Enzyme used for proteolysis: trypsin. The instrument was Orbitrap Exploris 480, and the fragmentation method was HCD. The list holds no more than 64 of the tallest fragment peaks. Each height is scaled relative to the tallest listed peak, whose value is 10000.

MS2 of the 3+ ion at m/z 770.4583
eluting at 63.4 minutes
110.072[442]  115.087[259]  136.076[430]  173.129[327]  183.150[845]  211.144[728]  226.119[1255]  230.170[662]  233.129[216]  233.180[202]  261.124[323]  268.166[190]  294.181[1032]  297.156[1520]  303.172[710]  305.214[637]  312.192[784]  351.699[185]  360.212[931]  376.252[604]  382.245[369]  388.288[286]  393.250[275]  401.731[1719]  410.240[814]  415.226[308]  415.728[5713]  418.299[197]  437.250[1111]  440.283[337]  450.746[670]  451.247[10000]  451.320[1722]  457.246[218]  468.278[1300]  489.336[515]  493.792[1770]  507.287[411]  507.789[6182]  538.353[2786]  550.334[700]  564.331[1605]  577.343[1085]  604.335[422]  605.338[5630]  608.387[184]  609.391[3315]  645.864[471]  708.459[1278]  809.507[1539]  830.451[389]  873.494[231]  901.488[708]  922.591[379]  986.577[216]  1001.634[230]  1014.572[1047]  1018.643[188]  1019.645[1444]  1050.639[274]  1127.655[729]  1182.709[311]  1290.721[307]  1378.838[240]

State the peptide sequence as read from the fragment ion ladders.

Precursor at m/z 770.4583 and 3+, hence neutral mass 2308.353 Da.

The y ladder begins at 19.018 (water plus a proton) and is read from the C-terminus:
y1 451.320: +432.302 = K(+304.21)
y2 538.353: +87.033 = S
y3 609.391: +71.038 = A
y4 708.459: +99.068 = V
y5 809.507: +101.048 = T
y6 922.591: +113.084 = L/I
y7 1019.645: +97.054 = P
y8 1182.709: +163.064 = Y
Subtracting the last y ion from MH+: 1126.65 = an open gap

b ladder from the N-terminus, baseline proton = 1.007:
b1 468.278: +467.271 = Y with the terminal +304.21
b2 605.338: +137.060 = H
b4 830.451: +225.113 = possibly P + Q
b5 901.488: +71.037 = A
b6 1014.572: +113.084 = L/I
b7 1127.655: +113.083 = L/I
b8 1290.721: +163.066 = Y

Partial sequence: [TMTpro]-YH(225.113 Da)ALLYPLTVASK[TMTpro]. L stands for leucine or isoleucine, which have the same mass.

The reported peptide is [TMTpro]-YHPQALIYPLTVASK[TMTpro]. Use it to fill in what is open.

225.113 Da is PQ, whose residues add up to 225.111.
The whole peptide comes to 2308.344 Da, against 2308.353 measured.

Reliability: secure, 99%
Peaks accounted for:
451.320 y1 +K[TMTpro]
538.353 y2 +S
609.391 y3 +A
708.459 y4 +V
809.507 y5 +T
922.591 y6 +L
1019.645 y7 +P
1182.709 y8 +Y
468.278 b1 +[TMTpro]-Y
605.338 b2 +H
303.172 b2(2+)
351.699 b3(2+) +P
830.451 b4 +Q
415.728 b4(2+)
901.488 b5 +A
451.247 b5(2+)
1014.572 b6 +L
507.789 b6(2+)
1127.655 b7 +I
564.331 b7(2+)
1290.721 b8 +Y
645.864 b8(2+)
1001.634 y7-H2O
440.283 a1
577.343 a2
873.494 a5
986.577 a6
183.150 internal PL-CO
211.144 internal PL
226.119 internal PQ
233.129 internal YP-CO
261.124 internal YP
294.181 internal PLT-H2O
297.156 internal PQA
312.192 internal PLT
410.240 internal PQAL
110.072 H immonium
136.076 Y immonium
305.214 intact tag